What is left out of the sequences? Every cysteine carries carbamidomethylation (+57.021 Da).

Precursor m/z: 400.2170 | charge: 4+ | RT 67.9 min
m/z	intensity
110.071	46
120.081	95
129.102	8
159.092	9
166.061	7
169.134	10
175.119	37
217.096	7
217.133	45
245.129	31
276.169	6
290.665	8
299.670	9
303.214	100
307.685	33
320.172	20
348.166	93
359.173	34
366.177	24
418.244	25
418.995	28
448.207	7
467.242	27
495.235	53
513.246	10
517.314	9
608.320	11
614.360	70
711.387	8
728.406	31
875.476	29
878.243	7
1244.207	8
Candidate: EVHFLPFNPVDKR
Confidence in the match: 99%
Modifications: none | Elemental formula: C75H112N20O19 | Mass error: -1.5 ppm | Share of listed intensity explained: 82% | Bonds covered: 9 of 12 | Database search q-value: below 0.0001 | Residues the ladder does not order: E1-H3, L5-P6
Peak annotations:
imm H 110.071
imm F 120.081
y1 175.119
internal-PF-CO 217.133
internal-PF 245.129
y2 303.214
y5^2+ 307.685
b3-H2O 348.166
internal-PFN 359.173
b3 366.177
y3 418.244
b4-H2O 495.235
b4 513.246
y4 517.314
b5-H2O 608.320
y5 614.360
y6 728.406
y7 875.476

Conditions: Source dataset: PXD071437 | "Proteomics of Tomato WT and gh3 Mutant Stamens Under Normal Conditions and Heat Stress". Sample: Solanum lycopersicum. Conditions of this sample: strain: Micro-Tom; material: stamens from 10 mm floral buds. Protease: trypsin. Run on Q Exactive.